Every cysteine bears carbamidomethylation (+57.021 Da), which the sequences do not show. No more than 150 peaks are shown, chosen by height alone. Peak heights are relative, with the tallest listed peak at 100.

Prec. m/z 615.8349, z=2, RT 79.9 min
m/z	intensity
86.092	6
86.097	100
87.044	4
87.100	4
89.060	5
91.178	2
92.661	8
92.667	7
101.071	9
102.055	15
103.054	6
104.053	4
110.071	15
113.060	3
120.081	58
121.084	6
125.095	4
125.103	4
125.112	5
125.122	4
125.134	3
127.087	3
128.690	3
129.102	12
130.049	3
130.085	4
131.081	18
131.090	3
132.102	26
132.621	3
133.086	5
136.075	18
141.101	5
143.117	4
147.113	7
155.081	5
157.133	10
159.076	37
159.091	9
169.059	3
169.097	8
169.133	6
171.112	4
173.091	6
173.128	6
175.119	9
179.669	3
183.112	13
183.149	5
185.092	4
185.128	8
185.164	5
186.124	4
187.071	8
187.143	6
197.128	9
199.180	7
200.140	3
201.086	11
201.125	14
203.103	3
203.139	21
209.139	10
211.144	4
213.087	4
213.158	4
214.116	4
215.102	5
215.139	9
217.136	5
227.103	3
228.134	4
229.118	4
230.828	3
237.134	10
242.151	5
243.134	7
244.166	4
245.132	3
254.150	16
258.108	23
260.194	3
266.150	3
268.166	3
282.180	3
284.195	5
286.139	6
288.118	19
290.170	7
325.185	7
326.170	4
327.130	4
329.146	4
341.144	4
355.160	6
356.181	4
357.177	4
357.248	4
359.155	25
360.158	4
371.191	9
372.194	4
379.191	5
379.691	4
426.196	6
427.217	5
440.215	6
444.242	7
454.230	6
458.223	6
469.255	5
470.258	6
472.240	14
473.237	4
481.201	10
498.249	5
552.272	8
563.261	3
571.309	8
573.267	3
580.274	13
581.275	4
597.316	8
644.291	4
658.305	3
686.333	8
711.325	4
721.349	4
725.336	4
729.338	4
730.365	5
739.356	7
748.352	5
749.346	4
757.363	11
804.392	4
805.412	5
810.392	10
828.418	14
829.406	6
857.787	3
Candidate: TGEAIVDAALSAL (confident)
Molecular formula: C53H91N13O20
Intensity explained: 36%
Cleavages seen: 9 of 12
Organism: Homo sapiens
Cleavage: one end was not made by the enzyme
Residues the ladder does not order: T1-G2, A8-L10
Fragment assignments: imm(L/I) at 86.097; imm(L/I) isotope at 87.100; imm(E) at 102.055; a2 at 131.081; y1 at 132.102; b2 at 159.076; y2-H2O at 185.128; y2 at 203.139; internal-GEA at 258.108; internal-AIV at 284.195; internal-VDA at 286.139; b3 at 288.118; y3 at 290.170; b4-H2O at 341.144; internal-VDAA at 357.177; b4 at 359.155; b4 isotope at 360.158; internal-GEAI at 371.191; internal-GEAI isotope at 372.194; a5 at 444.242; b5-H2O at 454.230; b5 at 472.240; b6 at 571.309; b7 at 686.333; b8-H2O at 739.356; b9-H2O at 810.392

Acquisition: Sample origin: Homo sapiens. The sample: material: saliva. Digestion enzyme: trypsin. Data were collected with HCD fragmentation on Q Exactive.